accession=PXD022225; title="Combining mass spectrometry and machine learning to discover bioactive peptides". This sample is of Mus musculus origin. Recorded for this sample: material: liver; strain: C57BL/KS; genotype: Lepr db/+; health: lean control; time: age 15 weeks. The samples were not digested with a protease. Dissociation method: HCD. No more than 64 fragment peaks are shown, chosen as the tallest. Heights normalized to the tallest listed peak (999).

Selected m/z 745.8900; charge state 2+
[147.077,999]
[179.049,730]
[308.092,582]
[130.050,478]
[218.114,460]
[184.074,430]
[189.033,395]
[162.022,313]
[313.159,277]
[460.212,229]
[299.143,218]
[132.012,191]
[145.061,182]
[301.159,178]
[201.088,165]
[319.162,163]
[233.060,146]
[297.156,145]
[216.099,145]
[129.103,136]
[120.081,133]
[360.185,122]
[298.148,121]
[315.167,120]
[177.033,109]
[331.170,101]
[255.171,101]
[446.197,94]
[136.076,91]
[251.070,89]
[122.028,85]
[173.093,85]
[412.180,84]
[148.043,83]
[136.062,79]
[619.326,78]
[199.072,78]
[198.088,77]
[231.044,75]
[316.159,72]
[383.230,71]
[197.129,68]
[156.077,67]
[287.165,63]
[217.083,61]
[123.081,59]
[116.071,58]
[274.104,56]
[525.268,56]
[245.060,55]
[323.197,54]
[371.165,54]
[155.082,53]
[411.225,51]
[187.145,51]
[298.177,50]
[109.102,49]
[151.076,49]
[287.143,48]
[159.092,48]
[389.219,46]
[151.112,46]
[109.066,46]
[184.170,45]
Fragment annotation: 130.050 y1-NH3, 147.077 y1, 198.088 b2-H2O, 199.072 b2-NH3, 201.088 y2-NH3, 216.099 b2, 218.114 y2, 297.156 b3-H2O, 315.167 b3, 319.162 y3, 411.225 b4-NH3, 525.268 b5-H2O
Peptide call: QSVIDKASETLTAQ - strong, 90%
Theoretical neutral mass: 1489.7624 Da | Mass error: +2.0 ppm | Intensity explained: 30% | Bond coverage: 5 of 13 | From protein: Apolipoprotein A-I (Apoa1, Q00623) | Protein positions: 251-264 | Residues whose order the peaks leave open: Q1-S2, I4-L11